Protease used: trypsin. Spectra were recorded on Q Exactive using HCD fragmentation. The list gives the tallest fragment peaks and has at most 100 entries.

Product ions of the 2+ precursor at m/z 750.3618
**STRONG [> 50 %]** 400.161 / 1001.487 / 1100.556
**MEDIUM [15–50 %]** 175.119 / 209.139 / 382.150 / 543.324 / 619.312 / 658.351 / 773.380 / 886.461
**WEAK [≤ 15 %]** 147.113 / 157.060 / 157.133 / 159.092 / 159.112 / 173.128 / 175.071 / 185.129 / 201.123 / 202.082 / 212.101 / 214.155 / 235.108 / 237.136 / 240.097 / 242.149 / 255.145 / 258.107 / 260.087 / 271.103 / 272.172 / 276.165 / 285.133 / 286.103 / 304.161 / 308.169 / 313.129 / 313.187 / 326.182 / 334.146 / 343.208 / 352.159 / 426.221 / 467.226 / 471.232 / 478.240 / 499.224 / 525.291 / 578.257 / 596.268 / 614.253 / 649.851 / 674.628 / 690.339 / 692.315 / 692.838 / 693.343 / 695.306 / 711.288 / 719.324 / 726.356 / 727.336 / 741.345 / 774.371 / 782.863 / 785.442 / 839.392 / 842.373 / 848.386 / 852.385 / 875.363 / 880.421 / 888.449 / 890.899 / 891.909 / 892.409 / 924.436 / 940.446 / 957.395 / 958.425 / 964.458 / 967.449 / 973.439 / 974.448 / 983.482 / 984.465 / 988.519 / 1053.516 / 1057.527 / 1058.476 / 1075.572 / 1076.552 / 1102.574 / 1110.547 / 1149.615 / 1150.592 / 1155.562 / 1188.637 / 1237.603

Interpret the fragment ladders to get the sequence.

In neutral form, the 2+ precursor at m/z 750.3618 has a mass of 1498.709 Da.

y series, read from the C-terminus, beginning at water plus a proton (19.018):
y1 175.119: +156.101 = R
y2 272.172: +97.053 = P
y3 343.208: +71.036 = A
y5 543.324: +200.116 = maybe L/I + S, or T + V; order not shown
y6 658.351: +115.027 = D
y7 773.380: +115.029 = D
y8 886.461: +113.081 = L/I
y9 1001.487: +115.026 = D
y10 1100.556: +99.069 = V
y11 1237.603: +137.047 = H
Last y -> MH+ (whole peptide): 262.11 = maybe D + F, or V + Y; order not shown

For the b series, read from the N-terminus and start from a proton (1.007):
b 400.161: +399.154 = an unread stretch
b 499.224: +99.063 = V
b 614.253: +115.029 = D
b 727.336: +113.083 = L/I
b 842.373: +115.037 = D
b 957.395: +115.022 = D

So far the sequence reads <gap 262.11>HVDLDD<gap 200.116>APR, with masses in place of the unread parts. Mass does not tell L from I, so L stands for either.

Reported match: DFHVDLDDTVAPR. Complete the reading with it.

DF weighs 262.095, for the gap of 262.11.
TV weighs 200.116, for the gap of 200.116.
Whole peptide: calculated 1498.705 Da, measured 1498.709.

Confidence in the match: very strong, 99%
Ion assignments: 173.128 internal TV-28; 175.119 y1; 201.123 internal TV; 209.139 internal HV-28; 235.108 a2; 237.136 internal HV; 255.145 y2-17; 272.172 y2; 285.133 internal FH; 326.182 y3-17; 343.208 y3; 352.159 internal HVD; 382.150 b3-18; 400.161 b3; 471.232 a4; 499.224 b4; 543.324 y5; 614.253 b5; 619.312 y11^2+; 658.351 y6; 692.838 y12^2+; 693.343 y12^2+ iso1; 727.336 b6; 741.345 parent-18^2+; 773.380 y7; 842.373 b7; 886.461 y8; 957.395 b8; 983.482 y9-18; 984.465 y9-17; 1001.487 y9; 1100.556 y10; 1237.603 y11